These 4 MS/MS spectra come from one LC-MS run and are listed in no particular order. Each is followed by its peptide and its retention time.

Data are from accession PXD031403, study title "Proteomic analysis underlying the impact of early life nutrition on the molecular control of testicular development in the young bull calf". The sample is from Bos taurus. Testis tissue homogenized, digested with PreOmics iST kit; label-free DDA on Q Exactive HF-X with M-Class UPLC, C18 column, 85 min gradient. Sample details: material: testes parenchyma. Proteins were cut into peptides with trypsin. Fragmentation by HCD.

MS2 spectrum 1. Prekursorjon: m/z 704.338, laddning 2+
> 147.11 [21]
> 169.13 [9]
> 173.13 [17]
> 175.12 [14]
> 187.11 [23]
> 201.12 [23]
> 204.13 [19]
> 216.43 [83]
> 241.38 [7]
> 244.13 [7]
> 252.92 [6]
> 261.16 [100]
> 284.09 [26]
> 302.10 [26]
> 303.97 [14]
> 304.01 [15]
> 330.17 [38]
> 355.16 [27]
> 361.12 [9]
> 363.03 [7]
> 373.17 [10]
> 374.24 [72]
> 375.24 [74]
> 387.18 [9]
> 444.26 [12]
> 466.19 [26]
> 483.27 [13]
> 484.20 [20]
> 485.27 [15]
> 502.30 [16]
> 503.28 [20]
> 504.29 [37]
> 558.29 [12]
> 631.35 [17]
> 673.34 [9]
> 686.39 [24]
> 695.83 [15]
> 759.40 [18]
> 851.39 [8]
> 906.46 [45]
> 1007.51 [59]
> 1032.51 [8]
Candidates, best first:
1. EGDVTFQEQINK (90%)
Fragment assignments:
- 261.16: y2
- 374.24: y3
- 1007.51: y8
- 906.46: y7
- 302.10: b3
- 284.09: b3-H2O
- 201.12: int VT
- 147.11: y1
- 484.20: b5-H2O
- 759.40: y6
- 631.35: y5
- 173.13: int VT-CO
- 502.30: y4
- 695.83: prec-NH3++
- 485.27: y4-NH3
- 373.17: int GDVT
- 244.13: y2-NH3
Recorded at 41.9 min

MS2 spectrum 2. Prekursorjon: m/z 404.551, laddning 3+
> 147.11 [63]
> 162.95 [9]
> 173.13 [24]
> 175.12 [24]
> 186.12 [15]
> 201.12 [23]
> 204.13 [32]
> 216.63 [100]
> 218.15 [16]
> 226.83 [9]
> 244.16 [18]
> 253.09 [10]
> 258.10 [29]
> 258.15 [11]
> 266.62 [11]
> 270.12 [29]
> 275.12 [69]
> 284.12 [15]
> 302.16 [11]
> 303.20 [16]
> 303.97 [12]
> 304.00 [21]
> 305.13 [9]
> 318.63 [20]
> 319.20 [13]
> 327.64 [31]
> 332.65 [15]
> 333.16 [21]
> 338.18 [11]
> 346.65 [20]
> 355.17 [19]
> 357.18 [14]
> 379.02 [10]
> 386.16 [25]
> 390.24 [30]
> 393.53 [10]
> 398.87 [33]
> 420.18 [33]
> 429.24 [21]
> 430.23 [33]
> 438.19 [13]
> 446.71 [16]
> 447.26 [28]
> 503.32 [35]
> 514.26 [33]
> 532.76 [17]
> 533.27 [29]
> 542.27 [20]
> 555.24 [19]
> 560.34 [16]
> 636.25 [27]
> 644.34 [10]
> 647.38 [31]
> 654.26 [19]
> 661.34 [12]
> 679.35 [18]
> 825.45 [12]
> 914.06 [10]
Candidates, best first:
1. KEENAHLSVGK (99%)
Fragment assignments:
- 147.11: y1
- 503.32: y5
- 398.87: prec-NH3+++
- 204.13: y2
- 390.24: y4
- 533.27: b10++
- 542.27: y10++
- 346.65: b6-NH3++
- 355.17: b6++
- 555.24: b5-NH3
- 446.71: b8-NH3++
- 303.20: y3
- 186.12: y2-H2O
- 825.45: y8
- 338.18: int HLS
- 258.15: b2
Recorded at 18.2 min

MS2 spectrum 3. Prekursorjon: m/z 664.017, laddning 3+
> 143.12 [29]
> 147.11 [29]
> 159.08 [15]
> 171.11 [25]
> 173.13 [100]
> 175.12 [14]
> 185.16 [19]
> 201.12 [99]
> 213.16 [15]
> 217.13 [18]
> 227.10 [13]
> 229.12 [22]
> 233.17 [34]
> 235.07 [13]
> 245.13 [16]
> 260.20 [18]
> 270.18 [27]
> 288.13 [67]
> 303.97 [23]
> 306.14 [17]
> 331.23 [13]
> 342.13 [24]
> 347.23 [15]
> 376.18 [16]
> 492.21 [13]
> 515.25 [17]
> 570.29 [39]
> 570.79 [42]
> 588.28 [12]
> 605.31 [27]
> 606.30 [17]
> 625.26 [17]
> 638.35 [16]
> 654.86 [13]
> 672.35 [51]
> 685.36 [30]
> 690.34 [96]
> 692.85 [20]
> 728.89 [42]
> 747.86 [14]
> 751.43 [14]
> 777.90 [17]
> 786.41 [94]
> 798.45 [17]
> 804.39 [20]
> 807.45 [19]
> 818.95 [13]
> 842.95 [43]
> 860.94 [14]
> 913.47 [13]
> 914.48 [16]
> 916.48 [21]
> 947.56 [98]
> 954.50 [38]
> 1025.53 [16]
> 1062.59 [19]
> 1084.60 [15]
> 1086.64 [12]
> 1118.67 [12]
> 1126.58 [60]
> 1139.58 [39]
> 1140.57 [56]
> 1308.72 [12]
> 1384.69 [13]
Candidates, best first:
1. GTFLDLGDSHPVLYQSLK (99%)
Fragment assignments:
- 947.56: y8
- 786.41: y14++
- 288.13: b3-H2O
- 672.35: y12++
- 842.95: y15++
- 728.89: y13++
- 147.11: y1
- 916.48: y16++
- 260.20: y2
- 777.90: y14-NH3++
- 306.14: b3
- 638.35: y5
- 376.18: int FLD
- 347.23: y3
- 1084.60: y9
- 159.08: b2
- 751.43: y6
- 913.47: b17-H2O++
Apparently also in the isolation window: M(ox)SGSLLPFPEDLGISSHGK/3 at m/z 663.33, with b2 235.07, b5 492.21, y5 515.25, y7 685.36, y8 798.45
Recorded at 88.3 min

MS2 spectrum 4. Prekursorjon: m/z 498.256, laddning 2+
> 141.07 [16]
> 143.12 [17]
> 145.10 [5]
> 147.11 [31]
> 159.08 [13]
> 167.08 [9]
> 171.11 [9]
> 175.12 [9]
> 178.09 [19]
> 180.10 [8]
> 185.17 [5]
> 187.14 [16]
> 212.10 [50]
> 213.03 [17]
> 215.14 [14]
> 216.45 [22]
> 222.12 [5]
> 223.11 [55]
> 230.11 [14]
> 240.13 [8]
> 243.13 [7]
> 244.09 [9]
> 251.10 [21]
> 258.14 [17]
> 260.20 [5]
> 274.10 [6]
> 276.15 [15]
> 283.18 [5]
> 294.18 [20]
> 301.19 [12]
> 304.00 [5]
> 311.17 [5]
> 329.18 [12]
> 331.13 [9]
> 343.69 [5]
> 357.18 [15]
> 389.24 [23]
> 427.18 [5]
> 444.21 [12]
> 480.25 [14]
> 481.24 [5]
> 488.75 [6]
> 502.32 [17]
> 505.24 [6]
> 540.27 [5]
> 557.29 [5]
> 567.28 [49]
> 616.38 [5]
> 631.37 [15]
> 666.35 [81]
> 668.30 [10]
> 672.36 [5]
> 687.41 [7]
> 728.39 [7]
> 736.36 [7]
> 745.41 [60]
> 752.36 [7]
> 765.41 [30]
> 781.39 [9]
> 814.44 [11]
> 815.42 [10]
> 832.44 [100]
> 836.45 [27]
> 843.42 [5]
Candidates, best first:
1. YSNELLEK (99%)
Fragment assignments:
- 832.44: y7
- 745.41: y6
- 223.11: a2
- 147.11: y1
- 389.24: y3
- 251.10: b2
- 502.32: y4
- 258.14: y2-H2O
- 631.37: y5
- 357.18: int NEL
- 276.15: y2
- 444.21: int SNEL
- 814.44: y7-H2O
- 815.42: y7-NH3
- 331.13: int SNE
- 728.39: y6-NH3
Apparently also in the isolation window: GTAVVSGEFK/2 at m/z 497.76, with b2 159.08, b3 230.11, y2 294.18, b4 329.18, y4 480.25, y5 567.28, y6 666.35, y7 765.41, y8 836.45
Recorded at 36.3 min